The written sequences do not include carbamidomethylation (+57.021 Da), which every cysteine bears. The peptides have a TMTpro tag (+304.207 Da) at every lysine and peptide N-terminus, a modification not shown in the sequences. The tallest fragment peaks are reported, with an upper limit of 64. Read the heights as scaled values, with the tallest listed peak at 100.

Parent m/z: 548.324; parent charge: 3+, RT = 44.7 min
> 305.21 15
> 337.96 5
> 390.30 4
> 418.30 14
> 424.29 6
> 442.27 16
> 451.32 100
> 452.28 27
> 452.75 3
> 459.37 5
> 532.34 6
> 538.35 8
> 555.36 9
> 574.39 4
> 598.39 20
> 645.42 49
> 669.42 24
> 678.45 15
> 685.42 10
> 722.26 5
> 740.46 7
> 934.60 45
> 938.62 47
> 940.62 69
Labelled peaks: {"451.32": "y1+ +K", "598.39": "y2+ +F", "669.42": "y3+ +A", "740.46": "y4+ +A", "442.27": "b1+ +H", "555.36": "b2+ +L", "305.21": "intact tag"}
Likeliest peptide: HLYNAAAFK
Confidence in the match: very high
Could also be: none
Modifications: only the fixed ones | Elemental formula: C65[13C]14H121N15[15N]4O18 | Calculated monoisotopic mass: 1641.9488 Da | Cleavages seen: 6 of 8 | Protein match: Interferon-related developmental regulator 2 (IFRD2, Q12894) | Position in protein: 417-425 | Organism: Homo sapiens | Order taken from the database: Y3-A5

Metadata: The sample derives from Homo sapiens. Conditions of this sample: run type: fraction series; extract: whole proteome (no phospho-enrichment); tmt channels: vehicle (DMSO) or ALK inhibitor (AL1), monoculture or coculture with fibroblasts, 4 replicates each; fraction: 23. Proteolysis was carried out with trypsin. Spectra were acquired on Q Exactive.